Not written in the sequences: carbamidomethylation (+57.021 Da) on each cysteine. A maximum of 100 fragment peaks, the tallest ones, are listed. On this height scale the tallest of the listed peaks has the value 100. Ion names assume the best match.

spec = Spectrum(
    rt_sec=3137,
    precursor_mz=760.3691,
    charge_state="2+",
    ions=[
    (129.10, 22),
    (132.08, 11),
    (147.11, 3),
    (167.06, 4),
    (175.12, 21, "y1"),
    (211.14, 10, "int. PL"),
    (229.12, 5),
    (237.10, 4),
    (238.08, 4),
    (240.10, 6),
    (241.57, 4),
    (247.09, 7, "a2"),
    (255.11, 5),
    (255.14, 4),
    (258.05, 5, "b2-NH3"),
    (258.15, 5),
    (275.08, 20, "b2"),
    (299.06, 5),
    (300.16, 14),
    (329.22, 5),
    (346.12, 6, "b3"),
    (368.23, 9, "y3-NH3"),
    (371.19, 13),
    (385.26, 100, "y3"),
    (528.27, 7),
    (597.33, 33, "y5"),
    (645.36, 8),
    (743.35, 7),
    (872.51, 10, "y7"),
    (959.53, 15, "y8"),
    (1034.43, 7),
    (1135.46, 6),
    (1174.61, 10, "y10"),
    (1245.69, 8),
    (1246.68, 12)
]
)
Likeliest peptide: NCANTSFKPDPLR, probability 99%
Monoisotopic mass: 1518.7249 Da | Mass error: -0.8 ppm | Bonds covered: 7 of 12 | Measured neutral mass: 1518.724 Da | Stretches of unproven order: N1-C2, N4-T5, F7-K8, P9-D10, P11-L12

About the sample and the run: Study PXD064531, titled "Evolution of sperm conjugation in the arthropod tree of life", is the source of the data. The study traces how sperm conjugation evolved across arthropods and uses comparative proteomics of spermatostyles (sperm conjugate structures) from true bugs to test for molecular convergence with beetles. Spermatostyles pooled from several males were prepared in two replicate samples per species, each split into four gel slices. Sample conditions: organism: Lepyronia quadrangularis; material: spermatostyles (pooled from several males); extract: SDS-PAGE gel slice, in-gel tryptic digest; fraction: gel slice 2. The digestion used trypsin. Acquisition instrument: Orbitrap Fusion Lumos.